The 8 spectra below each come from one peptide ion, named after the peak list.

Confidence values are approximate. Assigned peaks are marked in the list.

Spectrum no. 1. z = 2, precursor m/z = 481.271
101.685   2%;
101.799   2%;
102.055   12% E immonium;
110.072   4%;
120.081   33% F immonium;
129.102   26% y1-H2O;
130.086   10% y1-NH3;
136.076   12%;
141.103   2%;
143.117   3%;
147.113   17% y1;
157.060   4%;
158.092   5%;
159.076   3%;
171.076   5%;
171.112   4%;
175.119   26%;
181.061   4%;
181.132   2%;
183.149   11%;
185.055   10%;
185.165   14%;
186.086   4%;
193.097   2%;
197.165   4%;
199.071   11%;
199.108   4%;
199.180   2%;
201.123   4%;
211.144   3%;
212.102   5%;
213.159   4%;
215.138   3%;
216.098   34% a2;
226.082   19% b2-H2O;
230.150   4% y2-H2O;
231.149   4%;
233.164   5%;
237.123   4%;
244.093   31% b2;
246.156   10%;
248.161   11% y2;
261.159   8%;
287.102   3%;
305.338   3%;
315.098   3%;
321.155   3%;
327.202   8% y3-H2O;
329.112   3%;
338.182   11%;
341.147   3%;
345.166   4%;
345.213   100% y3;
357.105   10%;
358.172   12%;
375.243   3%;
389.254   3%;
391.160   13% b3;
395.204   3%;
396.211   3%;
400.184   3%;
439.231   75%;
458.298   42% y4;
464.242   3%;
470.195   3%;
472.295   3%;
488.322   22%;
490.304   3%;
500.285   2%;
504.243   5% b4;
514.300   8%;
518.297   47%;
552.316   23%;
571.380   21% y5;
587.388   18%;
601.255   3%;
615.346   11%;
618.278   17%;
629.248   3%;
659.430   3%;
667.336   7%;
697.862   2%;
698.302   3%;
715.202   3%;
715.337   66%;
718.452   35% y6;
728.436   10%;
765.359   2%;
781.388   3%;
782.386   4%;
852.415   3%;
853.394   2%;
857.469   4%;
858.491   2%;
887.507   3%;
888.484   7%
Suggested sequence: NEFILPTK, confident

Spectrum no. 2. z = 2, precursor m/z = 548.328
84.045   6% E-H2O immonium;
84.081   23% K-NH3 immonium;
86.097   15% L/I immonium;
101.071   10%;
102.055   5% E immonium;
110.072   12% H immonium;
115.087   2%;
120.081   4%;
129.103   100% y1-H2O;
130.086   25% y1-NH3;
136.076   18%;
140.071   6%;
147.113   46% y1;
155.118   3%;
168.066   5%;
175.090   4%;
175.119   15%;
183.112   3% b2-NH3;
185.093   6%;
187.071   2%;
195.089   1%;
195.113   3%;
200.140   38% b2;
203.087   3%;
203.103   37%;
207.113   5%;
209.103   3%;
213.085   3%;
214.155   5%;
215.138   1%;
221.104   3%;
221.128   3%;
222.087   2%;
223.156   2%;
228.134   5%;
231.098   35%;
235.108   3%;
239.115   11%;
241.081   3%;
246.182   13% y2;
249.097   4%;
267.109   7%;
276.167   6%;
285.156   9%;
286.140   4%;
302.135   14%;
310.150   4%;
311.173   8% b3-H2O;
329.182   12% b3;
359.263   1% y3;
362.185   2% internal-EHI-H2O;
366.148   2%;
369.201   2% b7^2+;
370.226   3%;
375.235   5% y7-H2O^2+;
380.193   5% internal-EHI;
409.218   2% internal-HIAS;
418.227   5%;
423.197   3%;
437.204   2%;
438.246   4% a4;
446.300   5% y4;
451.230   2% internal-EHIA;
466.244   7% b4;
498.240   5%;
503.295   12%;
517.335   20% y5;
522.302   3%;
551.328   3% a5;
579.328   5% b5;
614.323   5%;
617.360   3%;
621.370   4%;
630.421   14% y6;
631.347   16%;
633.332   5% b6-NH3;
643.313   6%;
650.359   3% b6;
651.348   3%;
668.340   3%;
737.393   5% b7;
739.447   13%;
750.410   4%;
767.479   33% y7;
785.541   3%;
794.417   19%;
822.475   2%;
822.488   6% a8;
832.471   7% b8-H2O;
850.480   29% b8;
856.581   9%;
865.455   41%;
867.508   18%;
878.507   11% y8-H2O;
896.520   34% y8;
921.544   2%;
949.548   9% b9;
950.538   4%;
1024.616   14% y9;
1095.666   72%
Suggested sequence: AKEHIASLVK, confident

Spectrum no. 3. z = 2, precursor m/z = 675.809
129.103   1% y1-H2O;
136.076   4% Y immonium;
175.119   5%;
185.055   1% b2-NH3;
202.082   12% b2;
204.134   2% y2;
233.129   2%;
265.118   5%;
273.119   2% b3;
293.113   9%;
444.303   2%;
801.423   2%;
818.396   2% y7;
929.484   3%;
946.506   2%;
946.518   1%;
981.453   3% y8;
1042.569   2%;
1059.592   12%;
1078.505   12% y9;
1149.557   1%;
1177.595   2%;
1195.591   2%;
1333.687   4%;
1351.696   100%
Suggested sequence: SNAPYDEEQLGK, probable

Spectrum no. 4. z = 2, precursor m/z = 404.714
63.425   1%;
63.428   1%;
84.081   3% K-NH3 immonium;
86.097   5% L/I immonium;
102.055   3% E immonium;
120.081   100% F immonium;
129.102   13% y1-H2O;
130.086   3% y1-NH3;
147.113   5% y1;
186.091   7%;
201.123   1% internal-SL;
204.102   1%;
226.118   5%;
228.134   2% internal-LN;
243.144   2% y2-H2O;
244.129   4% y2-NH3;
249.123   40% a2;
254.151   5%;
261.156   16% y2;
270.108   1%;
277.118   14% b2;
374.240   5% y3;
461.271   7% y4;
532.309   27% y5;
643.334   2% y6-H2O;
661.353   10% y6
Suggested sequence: FEASLNK, confident

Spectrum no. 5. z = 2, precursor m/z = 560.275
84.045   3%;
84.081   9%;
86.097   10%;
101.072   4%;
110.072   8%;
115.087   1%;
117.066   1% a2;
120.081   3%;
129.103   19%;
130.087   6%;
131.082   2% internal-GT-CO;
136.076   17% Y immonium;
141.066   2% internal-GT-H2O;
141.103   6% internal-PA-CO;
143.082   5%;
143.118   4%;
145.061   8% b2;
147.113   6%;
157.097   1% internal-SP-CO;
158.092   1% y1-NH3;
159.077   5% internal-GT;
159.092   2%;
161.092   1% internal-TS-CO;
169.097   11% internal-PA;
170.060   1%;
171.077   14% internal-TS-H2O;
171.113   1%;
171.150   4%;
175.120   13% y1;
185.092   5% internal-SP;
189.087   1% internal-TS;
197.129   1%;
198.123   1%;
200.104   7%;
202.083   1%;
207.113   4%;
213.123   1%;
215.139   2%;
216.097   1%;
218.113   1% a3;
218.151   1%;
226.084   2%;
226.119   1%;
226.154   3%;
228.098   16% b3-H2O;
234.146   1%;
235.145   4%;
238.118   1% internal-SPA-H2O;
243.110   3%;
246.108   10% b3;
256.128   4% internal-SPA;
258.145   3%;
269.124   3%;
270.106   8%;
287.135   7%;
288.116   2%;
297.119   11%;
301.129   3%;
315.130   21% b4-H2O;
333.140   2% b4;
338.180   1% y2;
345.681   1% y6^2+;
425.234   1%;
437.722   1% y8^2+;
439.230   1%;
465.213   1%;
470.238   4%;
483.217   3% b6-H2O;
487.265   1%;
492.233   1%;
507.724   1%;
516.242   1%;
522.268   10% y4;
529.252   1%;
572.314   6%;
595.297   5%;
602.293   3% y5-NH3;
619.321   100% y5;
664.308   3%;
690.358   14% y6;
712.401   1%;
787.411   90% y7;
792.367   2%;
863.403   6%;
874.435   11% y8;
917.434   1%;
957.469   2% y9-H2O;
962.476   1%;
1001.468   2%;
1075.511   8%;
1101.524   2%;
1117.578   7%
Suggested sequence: SGTSPAPPSYR, confident

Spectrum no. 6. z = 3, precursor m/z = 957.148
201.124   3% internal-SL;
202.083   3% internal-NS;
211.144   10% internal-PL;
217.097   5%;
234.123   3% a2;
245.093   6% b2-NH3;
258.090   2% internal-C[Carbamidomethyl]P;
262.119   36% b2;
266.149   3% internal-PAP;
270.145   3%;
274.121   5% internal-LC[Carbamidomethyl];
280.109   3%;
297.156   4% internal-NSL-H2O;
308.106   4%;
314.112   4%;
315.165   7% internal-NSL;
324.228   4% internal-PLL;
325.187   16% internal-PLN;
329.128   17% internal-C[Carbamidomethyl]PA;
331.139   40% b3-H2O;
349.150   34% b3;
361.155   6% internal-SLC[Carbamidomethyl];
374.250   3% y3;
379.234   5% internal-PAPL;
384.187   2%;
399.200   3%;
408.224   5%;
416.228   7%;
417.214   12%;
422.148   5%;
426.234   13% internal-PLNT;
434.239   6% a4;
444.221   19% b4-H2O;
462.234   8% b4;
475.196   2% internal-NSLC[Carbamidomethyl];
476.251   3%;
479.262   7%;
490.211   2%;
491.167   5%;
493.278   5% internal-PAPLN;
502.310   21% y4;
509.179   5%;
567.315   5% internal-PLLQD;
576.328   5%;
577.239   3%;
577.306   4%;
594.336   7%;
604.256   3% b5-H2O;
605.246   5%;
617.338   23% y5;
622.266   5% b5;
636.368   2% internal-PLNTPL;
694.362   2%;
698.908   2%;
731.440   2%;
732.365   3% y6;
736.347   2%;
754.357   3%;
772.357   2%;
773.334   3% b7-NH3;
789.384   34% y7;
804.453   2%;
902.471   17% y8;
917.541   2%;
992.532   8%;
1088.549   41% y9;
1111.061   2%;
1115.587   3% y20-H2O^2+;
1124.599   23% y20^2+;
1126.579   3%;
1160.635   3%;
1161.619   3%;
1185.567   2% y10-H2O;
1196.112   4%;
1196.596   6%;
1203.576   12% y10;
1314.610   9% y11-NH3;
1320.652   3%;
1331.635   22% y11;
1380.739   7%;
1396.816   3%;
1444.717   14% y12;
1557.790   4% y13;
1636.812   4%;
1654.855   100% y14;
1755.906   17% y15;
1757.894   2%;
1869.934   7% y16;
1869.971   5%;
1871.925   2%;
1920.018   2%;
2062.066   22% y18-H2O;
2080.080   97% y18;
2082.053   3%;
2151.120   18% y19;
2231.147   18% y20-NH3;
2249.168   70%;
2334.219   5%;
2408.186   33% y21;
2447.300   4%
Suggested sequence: FNSLC[Carbamidomethyl]PAPLNTPLLQDWLGDDQAKR, confident

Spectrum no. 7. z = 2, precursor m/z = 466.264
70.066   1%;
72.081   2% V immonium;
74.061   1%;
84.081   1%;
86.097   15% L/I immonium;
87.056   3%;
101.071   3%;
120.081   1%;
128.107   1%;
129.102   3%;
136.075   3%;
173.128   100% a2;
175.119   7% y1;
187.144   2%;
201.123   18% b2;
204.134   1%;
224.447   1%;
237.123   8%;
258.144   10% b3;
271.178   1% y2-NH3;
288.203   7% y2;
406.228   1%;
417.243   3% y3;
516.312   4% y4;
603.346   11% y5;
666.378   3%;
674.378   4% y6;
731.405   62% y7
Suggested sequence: SLGASVELR, confident

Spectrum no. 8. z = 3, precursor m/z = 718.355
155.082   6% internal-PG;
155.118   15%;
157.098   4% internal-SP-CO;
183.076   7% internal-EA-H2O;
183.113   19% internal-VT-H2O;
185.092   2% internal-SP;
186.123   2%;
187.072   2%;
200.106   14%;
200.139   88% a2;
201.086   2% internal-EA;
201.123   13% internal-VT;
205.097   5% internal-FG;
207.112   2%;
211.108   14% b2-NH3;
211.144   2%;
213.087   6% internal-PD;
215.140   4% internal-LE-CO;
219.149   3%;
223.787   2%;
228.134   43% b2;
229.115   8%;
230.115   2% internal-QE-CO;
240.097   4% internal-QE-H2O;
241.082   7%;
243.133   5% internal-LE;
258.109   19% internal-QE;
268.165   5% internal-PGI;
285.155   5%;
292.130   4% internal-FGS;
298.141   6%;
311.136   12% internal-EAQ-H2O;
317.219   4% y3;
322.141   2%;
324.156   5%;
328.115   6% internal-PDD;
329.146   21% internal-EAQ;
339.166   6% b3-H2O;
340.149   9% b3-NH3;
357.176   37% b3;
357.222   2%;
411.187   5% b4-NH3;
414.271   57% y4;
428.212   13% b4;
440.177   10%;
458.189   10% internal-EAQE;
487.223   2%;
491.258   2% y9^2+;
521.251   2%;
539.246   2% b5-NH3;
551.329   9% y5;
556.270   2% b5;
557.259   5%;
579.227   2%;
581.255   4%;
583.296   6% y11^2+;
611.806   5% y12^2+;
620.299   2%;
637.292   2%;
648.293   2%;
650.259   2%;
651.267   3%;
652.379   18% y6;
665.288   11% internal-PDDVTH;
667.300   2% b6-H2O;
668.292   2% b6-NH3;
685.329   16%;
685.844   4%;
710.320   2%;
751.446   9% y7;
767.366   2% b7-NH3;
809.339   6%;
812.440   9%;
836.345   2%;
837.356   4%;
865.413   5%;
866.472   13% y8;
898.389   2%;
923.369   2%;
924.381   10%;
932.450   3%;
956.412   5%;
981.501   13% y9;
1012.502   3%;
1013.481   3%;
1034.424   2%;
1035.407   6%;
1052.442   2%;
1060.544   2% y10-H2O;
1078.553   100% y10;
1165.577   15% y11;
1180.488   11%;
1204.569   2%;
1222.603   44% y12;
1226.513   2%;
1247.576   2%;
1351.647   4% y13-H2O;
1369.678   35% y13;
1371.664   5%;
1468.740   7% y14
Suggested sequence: NLEAQEVFGSPDDVTHPGIK, confident

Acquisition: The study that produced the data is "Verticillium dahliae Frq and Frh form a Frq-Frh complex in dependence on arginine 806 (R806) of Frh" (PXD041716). Species: Verticillium dahliae JR2. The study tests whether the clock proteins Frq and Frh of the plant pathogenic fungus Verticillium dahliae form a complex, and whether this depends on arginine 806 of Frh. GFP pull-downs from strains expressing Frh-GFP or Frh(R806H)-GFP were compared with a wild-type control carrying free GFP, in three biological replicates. Digestion protease: trypsin. The experiment used Q Exactive HF as its mass spectrometer. Where isotope peaks gave a fragment's charge, it was converted to its singly charged m/z.